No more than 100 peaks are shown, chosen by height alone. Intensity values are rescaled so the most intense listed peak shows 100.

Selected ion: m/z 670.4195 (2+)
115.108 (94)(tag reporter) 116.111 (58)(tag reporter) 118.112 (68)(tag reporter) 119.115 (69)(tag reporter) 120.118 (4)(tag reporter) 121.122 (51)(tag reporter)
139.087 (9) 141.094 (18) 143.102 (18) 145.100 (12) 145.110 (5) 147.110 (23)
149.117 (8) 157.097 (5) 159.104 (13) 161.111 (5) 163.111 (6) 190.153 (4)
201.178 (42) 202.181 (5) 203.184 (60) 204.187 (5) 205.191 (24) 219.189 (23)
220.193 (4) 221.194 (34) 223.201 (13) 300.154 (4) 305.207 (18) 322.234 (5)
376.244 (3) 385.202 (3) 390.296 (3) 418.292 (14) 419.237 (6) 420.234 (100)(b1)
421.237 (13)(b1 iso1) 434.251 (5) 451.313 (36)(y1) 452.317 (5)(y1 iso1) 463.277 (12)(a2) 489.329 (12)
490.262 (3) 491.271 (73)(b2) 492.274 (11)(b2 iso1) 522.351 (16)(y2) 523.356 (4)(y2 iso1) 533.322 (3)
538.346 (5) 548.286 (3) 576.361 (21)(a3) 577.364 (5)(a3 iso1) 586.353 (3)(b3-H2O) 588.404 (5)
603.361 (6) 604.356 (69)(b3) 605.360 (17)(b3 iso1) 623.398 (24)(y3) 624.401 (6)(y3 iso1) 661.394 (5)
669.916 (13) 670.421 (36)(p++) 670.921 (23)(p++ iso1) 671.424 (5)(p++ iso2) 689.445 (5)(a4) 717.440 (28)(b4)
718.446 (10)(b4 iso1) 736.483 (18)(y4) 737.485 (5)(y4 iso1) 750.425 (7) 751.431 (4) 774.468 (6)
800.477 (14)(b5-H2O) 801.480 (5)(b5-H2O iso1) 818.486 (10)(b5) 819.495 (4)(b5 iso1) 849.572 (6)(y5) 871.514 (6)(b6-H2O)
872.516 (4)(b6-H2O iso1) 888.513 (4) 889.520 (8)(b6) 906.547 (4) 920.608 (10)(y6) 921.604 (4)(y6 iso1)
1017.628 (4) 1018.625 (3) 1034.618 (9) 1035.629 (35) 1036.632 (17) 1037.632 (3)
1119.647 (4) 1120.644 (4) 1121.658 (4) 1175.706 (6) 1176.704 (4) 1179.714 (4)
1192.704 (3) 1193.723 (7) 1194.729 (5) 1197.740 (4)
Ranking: {"[iTRAQ8plex]-DAIITAK[iTRAQ8plex]": "99%"}
PTMs: an iTRAQ 8-plex tag on the N-terminus and an iTRAQ 8-plex tag on K7
Elemental formula: C46[13C]14H106N14[15N]2O17
Calculated monoisotopic mass: 1338.8332 Da
Mass error: -6.5 ppm
Intensity explained: 62%
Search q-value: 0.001
Order not fixed by the main ion series: none

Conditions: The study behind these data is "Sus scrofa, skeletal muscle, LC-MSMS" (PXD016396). In terms of species, the sample is from Sus scrofa domesticus. Experimental condition: run type: fraction series; strain: Duroc x Landrace x Large White crossbred; material: longissimus dorsi skeletal muscle; multiplexed diets: control (1.31% lysine), lysine deficiency (0.83% lysine), lysine rescue, pooled reference; fraction: 12. Peptides were generated by digestion with trypsin. Note that the data were acquired on Orbitrap Fusion with HCD fragmentation.